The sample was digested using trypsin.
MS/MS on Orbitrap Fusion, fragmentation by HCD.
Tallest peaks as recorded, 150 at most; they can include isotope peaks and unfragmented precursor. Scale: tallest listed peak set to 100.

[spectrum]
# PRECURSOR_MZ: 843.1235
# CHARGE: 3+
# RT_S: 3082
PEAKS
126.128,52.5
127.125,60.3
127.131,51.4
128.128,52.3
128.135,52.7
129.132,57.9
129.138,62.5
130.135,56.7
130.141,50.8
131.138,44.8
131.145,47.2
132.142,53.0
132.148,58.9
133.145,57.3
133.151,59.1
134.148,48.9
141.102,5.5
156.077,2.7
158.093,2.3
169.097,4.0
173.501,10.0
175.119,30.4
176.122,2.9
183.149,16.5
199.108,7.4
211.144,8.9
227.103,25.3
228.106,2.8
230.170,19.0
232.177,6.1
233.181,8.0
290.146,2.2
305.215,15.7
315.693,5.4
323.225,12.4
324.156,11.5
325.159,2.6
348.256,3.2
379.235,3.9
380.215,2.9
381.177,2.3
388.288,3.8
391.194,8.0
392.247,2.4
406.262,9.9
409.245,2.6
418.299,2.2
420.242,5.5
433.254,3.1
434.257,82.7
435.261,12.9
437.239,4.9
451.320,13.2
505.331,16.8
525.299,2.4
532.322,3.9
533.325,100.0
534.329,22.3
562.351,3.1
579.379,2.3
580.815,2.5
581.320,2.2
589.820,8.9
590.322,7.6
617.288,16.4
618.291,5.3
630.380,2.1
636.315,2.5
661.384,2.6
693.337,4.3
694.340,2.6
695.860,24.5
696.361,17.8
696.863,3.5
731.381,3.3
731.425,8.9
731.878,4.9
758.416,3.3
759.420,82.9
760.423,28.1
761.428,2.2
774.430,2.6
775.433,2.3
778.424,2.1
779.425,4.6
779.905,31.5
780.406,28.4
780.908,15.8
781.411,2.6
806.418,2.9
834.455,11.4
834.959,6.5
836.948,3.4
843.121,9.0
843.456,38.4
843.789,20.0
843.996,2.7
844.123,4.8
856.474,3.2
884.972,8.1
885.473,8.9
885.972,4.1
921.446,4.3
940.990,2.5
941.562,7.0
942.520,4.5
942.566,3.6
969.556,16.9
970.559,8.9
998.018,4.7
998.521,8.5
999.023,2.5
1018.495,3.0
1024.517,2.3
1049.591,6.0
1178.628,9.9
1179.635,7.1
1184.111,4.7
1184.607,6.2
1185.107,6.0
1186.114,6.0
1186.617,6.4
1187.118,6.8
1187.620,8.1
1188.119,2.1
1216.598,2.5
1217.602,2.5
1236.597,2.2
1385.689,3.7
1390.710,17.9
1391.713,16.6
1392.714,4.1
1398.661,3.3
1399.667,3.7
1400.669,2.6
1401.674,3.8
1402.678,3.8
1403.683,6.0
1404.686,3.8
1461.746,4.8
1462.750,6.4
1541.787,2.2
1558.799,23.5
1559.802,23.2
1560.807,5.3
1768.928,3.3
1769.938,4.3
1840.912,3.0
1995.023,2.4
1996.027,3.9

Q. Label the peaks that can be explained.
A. y1 +R 175.119, y2 +D 290.146, y3 +T 391.194, y5 +PE 617.288, y6 +K(tmtpro) 1049.591, y6++ 525.299, y7 +E 1178.628, y7++ 589.820, y9 +PD 1390.710, y9++ 695.860, y10 +A 1461.746, y10++ 731.381, y11 +P 1558.799, y11++ 779.905, y13 +PL 1768.928, y13++ 884.972, y15 +PE 1995.023, y15++ 998.018, b1 +(tmtpro)-E 434.257, b2 +V 533.325, b3 +P 630.380, b4 +E 759.420, b5 +P 856.474, b6 +L 969.556, y1-NH3 158.093, y7-H2O++ 580.815, y11-NH3 1541.787, a1 406.262, a2 505.331, a4 731.425, a6 941.562, parent+++ 843.121, internal PA-CO 141.102, internal PA 169.097, internal PL-CO 183.149, internal PE-CO 199.108, internal PL 211.144, internal PE 227.103, internal PEP 324.156, internal PLPA 379.235, internal PAPD 381.177, internal PEPL 437.239, internal EK(tmtpro) 562.351, internal PDEK(tmtpro) 774.430, internal PAPDEK(tmtpro) 942.520, tag ion 305.215, reporter 126.128, reporter 127.125, reporter 127.131, reporter 128.128, reporter 128.135, reporter 129.132, reporter 129.138, reporter 130.135, reporter 130.141, reporter 131.138, reporter 131.145, reporter 132.142, reporter 132.148, reporter 133.145, reporter 133.151, reporter 134.148, y1 13C 176.122, internal PE 13C 228.106, internal PEP 13C 325.159, b1 13C 435.261, b2 13C 534.329, y7-H2O++ 13C 581.320, y7++ 13C 590.322, y5 13C 618.291, y9++ 13C 696.361, y9++ 13C2 696.863, y10++ 13C 731.878, b4 13C 760.423, b4 13C2 761.428, internal PDEK(tmtpro) 13C 775.433, y11++ 13C 780.406, y11++ 13C2 780.908, y11++ 13C3 781.411, y13++ 13C 885.473, y13++ 13C2 885.972, a6 13C 942.566, b6 13C 970.559, y15++ 13C 998.521, y15++ 13C2 999.023, y7 13C 1179.635, y9 13C 1391.713, y9 13C2 1392.714, y10 13C 1462.750, y11 13C 1559.802, y11 13C2 1560.807, y13 13C 1769.938, y15 13C 1996.027

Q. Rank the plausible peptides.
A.
#1 (tmtpro)-EVPEPLPAPDEK(tmtpro)PETDR, firm, 99%

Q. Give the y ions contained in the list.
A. y1, y2, y3, y5, y6, y7, y9, y10, y11, y13 and y15.

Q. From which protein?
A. [histone H3]-lysine(4) N-methyltransferase (Setd1a, A0A0G2K6T6), residues 1089 to 1105; number of other genes with the same peptide: 1.

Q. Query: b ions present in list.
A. b1, b2, b3, b4, b5 and b6.

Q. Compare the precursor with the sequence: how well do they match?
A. Calculated m/z: 843.1227; error: +0.9 ppm.